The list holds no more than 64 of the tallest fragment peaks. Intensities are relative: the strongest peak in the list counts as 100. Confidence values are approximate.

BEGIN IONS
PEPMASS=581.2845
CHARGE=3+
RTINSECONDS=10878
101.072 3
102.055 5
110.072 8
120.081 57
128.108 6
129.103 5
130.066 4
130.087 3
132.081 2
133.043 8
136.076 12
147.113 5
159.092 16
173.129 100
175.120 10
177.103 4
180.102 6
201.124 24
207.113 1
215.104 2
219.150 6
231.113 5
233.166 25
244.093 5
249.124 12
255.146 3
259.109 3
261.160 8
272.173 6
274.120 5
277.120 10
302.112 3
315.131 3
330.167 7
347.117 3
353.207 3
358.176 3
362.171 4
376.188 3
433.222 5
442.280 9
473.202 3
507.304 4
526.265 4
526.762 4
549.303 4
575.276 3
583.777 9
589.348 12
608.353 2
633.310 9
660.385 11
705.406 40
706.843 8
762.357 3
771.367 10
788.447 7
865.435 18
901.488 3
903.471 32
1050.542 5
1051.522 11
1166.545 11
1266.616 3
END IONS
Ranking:
* SIQ(deam)FVDWC(cam)PTGFKVG - 0.65
* SIQFVDWC(cam)PTGFKVG isolated at M+1 - 0.25
Either deamidation, or the instrument picked a heavier isotope.
What each peak is (first sequence): 173.129: a2, 120.081: immonium F, 705.406: y7, 201.124: b2, 865.435: y8, 159.092: immonium W, 1166.545: y10, 1051.522: y9, 277.120: internal Q(deam)F, 771.367: y13++, 633.310: y11++, 583.777: y10++, 133.043: immonium C(cam), 706.843: y12++, 330.167: b3, 433.222: y8++, 526.762: y9++ 13C, 526.265: y9++, 507.304: y5, 575.276: p-H2O+++, 353.207: y7++, 762.357: y13-H2O++, 215.104: internal VD, 608.353: y6

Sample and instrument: The sample under study is from Homo sapiens. Sample details: material: cells; extract: HLA class I bound peptides (immunoprecipitation); fraction: SCX fraction 3. Fragmentation type: HCD.